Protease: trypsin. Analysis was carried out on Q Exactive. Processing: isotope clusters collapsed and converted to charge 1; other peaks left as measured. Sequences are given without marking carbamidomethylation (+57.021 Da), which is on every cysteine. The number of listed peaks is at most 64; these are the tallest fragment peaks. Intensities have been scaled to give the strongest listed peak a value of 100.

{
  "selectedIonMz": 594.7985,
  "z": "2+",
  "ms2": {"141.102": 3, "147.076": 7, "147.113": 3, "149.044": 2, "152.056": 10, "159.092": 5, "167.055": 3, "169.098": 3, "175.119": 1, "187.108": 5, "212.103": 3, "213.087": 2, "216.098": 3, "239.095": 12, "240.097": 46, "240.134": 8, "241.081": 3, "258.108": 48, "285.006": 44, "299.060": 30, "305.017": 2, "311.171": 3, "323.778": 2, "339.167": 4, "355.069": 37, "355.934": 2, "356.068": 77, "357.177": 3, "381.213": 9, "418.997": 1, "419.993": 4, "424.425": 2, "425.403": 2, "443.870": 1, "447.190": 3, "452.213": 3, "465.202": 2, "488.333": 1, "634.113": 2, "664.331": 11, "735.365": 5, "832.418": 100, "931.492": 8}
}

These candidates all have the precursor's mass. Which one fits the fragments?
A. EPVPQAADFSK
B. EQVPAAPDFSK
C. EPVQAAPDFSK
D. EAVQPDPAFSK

Best fit: B

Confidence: almost certain, 99%
Identified fragments:
  147.11 y1
  381.21 y3
  664.33 y6
  735.37 y7
  832.42 y8
  931.49 y9
  258.11 b2
  357.18 b3
  240.10 b2-18
  241.08 b2-17
  339.17 b3-18
  141.10 internal PA-28
  169.10 internal PA
  213.09 internal PD
  240.13 internal PAA
  447.19 internal PDFS
  452.21 internal PAAPD